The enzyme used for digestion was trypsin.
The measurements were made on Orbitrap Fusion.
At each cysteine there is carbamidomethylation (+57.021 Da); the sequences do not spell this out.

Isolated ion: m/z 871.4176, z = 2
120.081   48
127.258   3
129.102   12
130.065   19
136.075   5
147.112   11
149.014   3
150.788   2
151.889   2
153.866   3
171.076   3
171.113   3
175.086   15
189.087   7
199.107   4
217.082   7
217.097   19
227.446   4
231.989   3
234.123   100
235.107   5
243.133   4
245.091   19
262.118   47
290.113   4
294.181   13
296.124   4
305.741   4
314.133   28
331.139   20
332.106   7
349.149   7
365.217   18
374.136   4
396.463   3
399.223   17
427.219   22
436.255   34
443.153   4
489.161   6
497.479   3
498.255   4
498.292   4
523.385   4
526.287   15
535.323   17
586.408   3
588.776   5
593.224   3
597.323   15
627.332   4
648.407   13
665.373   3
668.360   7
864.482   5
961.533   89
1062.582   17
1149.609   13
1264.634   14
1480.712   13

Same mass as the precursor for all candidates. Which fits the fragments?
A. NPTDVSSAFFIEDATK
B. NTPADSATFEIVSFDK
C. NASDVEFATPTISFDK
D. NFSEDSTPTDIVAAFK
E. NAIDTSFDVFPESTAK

Candidate D.

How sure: secure, 99%
Matched peaks: [(147.112, "y1"), (294.181, "y2"), (365.217, "y3"), (436.255, "y4"), (535.323, "y5"), (648.407, "y6"), (864.482, "y8"), (961.533, "y9"), (1062.582, "y10"), (1149.609, "y11"), (1264.634, "y12"), (1480.712, "y14"), (262.118, "b2"), (349.149, "b3"), (593.224, "b5"), (129.102, "y1-H2O"), (245.091, "b2-NH3"), (331.139, "b3-H2O"), (234.123, "a2"), (171.076, "ST-H2O internal"), (171.113, "VA internal"), (189.087, "ST internal"), (199.107, "TP internal"), (217.082, "SE internal"), (217.097, "FS-H2O internal"), (235.107, "FS internal"), (296.124, "PTD-H2O internal"), (314.133, "PTD internal"), (332.106, "SED internal"), (399.223, "DIVA internal"), (427.219, "PTDI internal"), (526.287, "PTDIV internal"), (597.323, "PTDIVA internal"), (120.081, "immonium F")]